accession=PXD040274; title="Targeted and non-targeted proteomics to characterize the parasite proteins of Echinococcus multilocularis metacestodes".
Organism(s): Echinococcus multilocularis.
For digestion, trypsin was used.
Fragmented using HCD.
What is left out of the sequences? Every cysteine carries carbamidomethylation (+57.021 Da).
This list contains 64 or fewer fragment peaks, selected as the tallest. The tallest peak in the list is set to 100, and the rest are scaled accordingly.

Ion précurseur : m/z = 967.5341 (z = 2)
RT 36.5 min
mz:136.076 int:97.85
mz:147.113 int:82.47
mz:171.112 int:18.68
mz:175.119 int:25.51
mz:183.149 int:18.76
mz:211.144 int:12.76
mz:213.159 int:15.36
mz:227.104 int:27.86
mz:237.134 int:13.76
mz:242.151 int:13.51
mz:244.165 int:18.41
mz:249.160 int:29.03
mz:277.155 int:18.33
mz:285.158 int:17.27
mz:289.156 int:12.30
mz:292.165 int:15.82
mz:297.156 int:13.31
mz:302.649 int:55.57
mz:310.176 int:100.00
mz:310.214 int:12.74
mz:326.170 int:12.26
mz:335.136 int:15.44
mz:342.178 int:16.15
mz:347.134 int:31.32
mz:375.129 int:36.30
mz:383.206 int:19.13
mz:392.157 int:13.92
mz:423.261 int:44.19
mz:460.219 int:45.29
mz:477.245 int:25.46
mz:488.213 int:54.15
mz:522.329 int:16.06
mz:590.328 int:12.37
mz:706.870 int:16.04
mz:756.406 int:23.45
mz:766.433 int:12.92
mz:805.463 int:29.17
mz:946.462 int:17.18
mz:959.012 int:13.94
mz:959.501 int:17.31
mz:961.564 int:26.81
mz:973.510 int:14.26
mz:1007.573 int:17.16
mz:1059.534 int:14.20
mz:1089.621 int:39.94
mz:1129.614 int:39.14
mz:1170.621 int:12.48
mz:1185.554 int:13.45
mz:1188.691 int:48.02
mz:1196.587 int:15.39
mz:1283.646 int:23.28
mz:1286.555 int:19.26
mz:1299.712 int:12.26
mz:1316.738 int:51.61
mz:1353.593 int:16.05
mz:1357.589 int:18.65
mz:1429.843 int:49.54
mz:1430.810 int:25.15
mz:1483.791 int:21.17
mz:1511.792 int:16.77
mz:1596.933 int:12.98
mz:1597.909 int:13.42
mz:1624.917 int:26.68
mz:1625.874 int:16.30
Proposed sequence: LGNGYLQVQRPWVLYK - 99%
Formula: C92H140N24O22 | Monoisotopic mass: 1933.0574 Da | Intensity explained: 59% | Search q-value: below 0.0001 | Protein: Methionine--tRNA ligase, cytoplasmic (EmuJ_000972000, A0A068YB62) | Protein positions: 708-723 | Observed mass: 1933.054 Da | Stretches of unproven order: L1-G2, P11-W12
Annotation: {"immonium Y": 136.08, "y1": 147.11, "b2": 171.11, "VL internal": 213.16, "LQ internal": 242.15, "YL-CO internal": 249.16, "YL internal": 277.16, "b3": 285.16, "y2-H2O": 292.17, "y2": 310.18, "NGY internal": 335.14, "b4": 342.18, "PWV internal": 383.21, "GNGY internal": 392.16, "y3": 423.26, "b5-NH3": 488.21, "y4": 522.33, "b12++": 706.87, "b13++": 756.41, "y6": 805.46, "p-NH3++": 959.01, "y7": 961.56, "b9": 973.51, "y8": 1089.62, "b10": 1129.61, "y9": 1188.69, "y10-NH3": 1299.71, "y10": 1316.74, "y11": 1429.84, "b14": 1624.92}